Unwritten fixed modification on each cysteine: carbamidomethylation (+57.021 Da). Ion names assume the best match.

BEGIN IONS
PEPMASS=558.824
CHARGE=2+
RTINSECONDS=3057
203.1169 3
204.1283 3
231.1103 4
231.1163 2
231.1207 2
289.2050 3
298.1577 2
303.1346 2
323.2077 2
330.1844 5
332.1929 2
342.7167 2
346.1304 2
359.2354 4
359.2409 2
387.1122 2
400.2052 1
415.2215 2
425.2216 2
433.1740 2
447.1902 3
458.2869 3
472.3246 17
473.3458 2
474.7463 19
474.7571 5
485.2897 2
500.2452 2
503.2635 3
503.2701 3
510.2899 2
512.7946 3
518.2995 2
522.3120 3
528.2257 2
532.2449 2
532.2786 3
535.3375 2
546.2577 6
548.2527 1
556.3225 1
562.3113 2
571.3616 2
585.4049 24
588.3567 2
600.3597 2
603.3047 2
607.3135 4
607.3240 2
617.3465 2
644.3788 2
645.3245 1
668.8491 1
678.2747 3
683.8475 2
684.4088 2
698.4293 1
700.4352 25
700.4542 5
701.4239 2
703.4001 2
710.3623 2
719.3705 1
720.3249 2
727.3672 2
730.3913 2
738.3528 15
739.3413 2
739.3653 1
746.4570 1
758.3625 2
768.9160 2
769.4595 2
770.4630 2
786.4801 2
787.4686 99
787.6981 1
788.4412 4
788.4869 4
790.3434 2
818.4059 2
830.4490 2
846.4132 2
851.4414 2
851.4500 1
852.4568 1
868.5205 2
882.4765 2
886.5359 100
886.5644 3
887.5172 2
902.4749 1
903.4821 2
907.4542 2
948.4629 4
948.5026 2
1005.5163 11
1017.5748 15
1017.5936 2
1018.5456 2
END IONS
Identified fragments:
359.2409 → y3 +AIR
472.3246 → y4 +I
585.4049 → y5 +L
700.4352 → y6 +D
787.4686 → y7 +S
886.5359 → y8 +V
1017.5748 → y9 +M
231.1163 → b2 +VM
330.1844 → b3 +V
532.2449 → b5 +SD
645.3245 → b6 +L
769.4595 → y7-H2O
868.5205 → y8-H2O
415.2215 → internal VSDL
433.1740 → internal MVSD
Plausible peptides:
1) VMVSDLIAIR: 99%
Elemental formula: C49H89N13O14S
Theoretical neutral mass: 1115.6373 Da
Share of listed intensity explained: 57%
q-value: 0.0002
Residues whose order the peaks leave open: A8-R10
Likely co-fragmented peptide: LGPLMTMLDK/2 at m/z 559.80, with y5 607.3135, y6 738.3528, y7 851.4414, y9 1005.5163

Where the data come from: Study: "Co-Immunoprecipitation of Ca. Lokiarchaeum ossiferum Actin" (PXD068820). This one is from Candidatus Lokiarchaeum ossiferum. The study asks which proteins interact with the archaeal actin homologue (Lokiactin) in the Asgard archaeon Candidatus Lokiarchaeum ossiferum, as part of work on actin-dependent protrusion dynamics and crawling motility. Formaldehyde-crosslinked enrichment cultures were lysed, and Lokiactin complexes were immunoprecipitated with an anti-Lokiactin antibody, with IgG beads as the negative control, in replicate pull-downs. The sample: material: formaldehyde-crosslinked cell lysate; treatment: anti-Lokiactin antibody pull-down; extract: immunoprecipitation, on-bead digest. Proteolysis: trypsin. Note that the instrument was timsTOF HT.